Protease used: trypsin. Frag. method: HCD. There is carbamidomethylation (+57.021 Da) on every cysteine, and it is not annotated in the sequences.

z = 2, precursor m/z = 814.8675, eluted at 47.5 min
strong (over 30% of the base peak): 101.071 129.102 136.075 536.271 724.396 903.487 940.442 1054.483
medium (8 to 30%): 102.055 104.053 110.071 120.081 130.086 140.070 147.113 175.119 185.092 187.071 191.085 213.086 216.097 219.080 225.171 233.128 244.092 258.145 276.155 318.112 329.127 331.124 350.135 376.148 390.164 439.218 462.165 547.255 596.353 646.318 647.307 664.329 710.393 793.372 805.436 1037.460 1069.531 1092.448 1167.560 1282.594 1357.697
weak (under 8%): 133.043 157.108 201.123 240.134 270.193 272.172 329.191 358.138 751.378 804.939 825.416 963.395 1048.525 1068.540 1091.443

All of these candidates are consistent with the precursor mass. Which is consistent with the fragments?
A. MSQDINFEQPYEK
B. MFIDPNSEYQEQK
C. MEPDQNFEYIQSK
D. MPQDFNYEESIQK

A fits best. Matches among the b and y ions: 12 for A, 1 for B, 2 for C and 1 for D.

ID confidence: 0.99
Marked peaks: immonium Q = 101.07, immonium E = 102.06, immonium M = 104.05, immonium F = 120.08, y1-H2O = 129.10, y1-NH3 = 130.09, immonium Y = 136.08, y1 = 147.11, a2 = 191.09, internal-SQ = 216.10, b2 = 219.08, internal-QD = 244.09, y2-H2O = 258.15, y2 = 276.16, b3-H2O = 329.13, internal-SQD = 331.12, internal-PYE = 390.16, y3 = 439.22, b4 = 462.17, y4 = 536.27, y5-H2O = 646.32, y5-NH3 = 647.31, y5 = 664.33, y6 = 793.37, y7 = 940.44, y8-NH3 = 1037.46, y8 = 1054.48, y9 = 1167.56, y10 = 1282.59